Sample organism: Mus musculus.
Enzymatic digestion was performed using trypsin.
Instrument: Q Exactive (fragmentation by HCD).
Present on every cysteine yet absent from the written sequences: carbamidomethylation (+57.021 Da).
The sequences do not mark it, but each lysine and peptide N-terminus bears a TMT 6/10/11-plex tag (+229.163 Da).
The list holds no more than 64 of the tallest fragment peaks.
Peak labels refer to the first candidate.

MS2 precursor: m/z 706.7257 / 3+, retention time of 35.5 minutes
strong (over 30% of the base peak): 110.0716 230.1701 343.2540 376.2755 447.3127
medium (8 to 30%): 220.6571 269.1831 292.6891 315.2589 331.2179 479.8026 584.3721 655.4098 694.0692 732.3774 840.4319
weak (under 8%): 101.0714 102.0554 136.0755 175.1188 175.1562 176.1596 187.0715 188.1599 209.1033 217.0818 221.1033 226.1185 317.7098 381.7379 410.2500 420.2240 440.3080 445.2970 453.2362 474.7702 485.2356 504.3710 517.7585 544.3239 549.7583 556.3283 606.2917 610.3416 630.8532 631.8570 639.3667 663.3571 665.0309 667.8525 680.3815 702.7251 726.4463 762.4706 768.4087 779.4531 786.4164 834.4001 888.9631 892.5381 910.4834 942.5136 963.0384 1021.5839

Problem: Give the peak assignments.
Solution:
Imm-Q 101.0714
Imm-E 102.0554
Imm-H 110.0716
intact tag 230.1701
y3^2 292.6891
a1 315.2589
b1 343.2540
y1 376.2755
internal PPPQ 420.2240
b2 440.3080
y2 447.3127
y3 584.3721
internal PPPQGE 606.2917
y4 655.4098
y5 726.4463
b5 762.4706
y7 942.5136

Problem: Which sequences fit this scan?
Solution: LPPPQGELDSEAAHAK
Confidence: 99%
Also possible: none found

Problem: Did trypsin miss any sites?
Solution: It has none.

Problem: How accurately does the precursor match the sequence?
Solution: The theoretical m/z is 706.7247, which gives an error of +1.4 ppm.

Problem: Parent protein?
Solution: Coiled-coil domain-containing protein 86 (Ccdc86, Q9JJ89), residues 203 to 218.

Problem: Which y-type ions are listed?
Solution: y1, y2, y3, y4, y5 and y7.